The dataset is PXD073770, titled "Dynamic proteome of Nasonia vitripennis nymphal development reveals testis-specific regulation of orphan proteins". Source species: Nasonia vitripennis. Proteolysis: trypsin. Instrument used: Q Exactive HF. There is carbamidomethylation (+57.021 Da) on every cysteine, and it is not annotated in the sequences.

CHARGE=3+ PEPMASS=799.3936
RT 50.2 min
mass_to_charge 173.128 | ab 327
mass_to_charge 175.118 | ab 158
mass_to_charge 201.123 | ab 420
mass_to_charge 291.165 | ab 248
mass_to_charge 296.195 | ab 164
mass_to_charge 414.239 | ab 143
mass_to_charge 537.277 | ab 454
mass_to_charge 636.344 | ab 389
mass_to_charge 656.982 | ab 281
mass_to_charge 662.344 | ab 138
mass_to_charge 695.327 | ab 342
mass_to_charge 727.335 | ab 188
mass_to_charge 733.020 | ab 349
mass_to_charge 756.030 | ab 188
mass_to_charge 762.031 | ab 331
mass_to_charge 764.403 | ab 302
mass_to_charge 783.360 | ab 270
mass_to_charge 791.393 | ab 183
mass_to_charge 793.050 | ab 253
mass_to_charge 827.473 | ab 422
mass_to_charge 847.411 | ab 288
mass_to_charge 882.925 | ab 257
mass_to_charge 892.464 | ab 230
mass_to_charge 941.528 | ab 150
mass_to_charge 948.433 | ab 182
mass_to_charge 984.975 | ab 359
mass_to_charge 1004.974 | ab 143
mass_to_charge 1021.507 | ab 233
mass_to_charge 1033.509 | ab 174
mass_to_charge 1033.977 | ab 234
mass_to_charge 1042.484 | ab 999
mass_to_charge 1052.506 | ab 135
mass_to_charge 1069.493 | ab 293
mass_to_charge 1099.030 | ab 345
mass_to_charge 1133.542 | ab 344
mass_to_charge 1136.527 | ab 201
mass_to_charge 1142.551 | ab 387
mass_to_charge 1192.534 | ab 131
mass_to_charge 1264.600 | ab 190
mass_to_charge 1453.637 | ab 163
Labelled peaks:
- 173.128: a2
- 175.118: y1
- 201.123: b2
- 296.195: b3-H2O
- 537.277: y4
- 636.344: y5
- 764.403: y6
- 783.360: y13²⁺
- 847.411: y14²⁺
- 882.925: y15²⁺
- 892.464: y7
- 984.975: y17²⁺
- 1021.507: y8
- 1133.542: y20-NH3²⁺
- 1136.527: y9
Candidate peptides:
- ISLNGFAKGEDKDEQQVSQFR, 0.90
PTMs: none
Precursor error: -7.4 ppm
Cleavages seen: 12 of 20
Source protein: Glycine N-methyltransferase (A0A7M6UCS4)
Protein positions: 223-243